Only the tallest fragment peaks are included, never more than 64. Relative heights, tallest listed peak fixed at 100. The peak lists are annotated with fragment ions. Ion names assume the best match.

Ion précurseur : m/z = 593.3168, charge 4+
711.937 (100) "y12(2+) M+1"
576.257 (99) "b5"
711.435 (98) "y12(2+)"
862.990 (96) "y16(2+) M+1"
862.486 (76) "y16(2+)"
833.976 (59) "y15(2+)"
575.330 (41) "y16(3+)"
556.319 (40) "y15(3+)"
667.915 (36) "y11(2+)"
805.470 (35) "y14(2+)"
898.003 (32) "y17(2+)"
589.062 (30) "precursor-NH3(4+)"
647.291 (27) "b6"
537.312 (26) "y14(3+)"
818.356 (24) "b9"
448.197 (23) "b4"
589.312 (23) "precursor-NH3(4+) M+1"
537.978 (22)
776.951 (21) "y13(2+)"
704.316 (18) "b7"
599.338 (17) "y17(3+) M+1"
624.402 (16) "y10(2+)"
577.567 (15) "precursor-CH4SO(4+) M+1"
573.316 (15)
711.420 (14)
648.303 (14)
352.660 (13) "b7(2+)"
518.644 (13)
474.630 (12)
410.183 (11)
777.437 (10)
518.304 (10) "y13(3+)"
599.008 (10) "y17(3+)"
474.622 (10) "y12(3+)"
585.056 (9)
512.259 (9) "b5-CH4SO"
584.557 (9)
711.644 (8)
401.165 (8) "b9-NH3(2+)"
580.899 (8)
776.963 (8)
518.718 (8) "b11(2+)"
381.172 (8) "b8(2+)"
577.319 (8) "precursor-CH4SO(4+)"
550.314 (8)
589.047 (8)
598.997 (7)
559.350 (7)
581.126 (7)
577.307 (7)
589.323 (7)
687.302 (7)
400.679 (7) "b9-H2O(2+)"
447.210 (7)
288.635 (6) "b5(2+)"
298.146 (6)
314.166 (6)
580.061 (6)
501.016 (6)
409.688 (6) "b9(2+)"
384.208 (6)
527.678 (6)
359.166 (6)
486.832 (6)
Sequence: M(ox)RGSQAGGGMSSFKTRVKSRIL (good, 90%)
Modified residues: oxidation on M1 | Elemental formula: C98H172N34O30S2 | Theoretical neutral mass: 2369.2420 Da | Backbone bonds with an ion: 9 of 21 | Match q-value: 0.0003

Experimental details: Source species: Mus musculus. Recorded for this sample: material: muscle; extract: endogenous peptide extract. Digestion: none; peptides measured without protease treatment. Spectra from timsTOF HT.